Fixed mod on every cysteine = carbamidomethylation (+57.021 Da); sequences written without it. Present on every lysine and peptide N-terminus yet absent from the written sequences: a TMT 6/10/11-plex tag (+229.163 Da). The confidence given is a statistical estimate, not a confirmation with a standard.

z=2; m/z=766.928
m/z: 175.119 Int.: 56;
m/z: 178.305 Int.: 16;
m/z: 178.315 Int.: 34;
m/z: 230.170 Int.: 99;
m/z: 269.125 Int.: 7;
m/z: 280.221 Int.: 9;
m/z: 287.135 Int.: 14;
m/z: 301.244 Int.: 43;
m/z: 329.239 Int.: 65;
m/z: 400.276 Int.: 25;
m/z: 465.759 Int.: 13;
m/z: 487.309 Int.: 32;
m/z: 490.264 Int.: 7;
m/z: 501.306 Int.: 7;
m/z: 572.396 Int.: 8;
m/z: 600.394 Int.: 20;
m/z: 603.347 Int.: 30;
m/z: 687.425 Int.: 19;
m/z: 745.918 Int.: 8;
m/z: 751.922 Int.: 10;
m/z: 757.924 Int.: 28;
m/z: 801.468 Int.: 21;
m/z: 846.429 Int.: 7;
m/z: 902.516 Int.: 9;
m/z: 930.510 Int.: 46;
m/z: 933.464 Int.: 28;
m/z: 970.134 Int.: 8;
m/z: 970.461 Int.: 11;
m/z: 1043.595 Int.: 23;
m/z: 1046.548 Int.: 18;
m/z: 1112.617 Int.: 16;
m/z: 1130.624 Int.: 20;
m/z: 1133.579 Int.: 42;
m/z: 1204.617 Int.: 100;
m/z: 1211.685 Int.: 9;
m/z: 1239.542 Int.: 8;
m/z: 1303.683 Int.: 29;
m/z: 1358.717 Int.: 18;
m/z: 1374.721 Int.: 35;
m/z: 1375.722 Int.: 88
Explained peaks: 175.119: y1 +R, 490.264: y4 +SVE, 603.347: y5 +L, 846.429: y7 +NE, 933.464: y8 +S, 1046.548: y9 +L, 1133.579: y10 +S, 1204.617: y11 +A, 329.239: b1 +V, 400.276: b2 +A, 487.309: b3 +S, 600.394: b4 +L, 687.425: b5 +S, 801.468: b6 +N, 930.510: b7 +E, 1043.595: b8 +L, 1130.624: b9 +S, 287.135: y2-17, 1112.617: b9-18, 1211.685: b10-18, 301.244: a1, 572.396: a4, 902.516: a7, 757.924: prec-18^2, 230.170: intact tag
Rank 1: VASLSNELSVER [99%]
Modifications: only the fixed ones; Calculated mass: 1531.8409 Da; Matched intensity: 72%; Backbone bonds with an ion: 10 of 11

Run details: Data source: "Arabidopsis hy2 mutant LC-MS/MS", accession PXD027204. Derived from Arabidopsis thaliana. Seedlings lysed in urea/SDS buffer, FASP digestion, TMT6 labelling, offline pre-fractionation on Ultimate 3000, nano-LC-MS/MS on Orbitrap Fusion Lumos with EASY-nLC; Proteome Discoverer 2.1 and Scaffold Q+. Experimental condition: strain: Col-4; material: seedlings; genotype: wild type; medium: half-strength Murashige and Skoog, 1% sucrose, agar; fraction: 5. enzyme=trypsin. The fragmentation method was HCD, and the measurements were made on Orbitrap Fusion Lumos.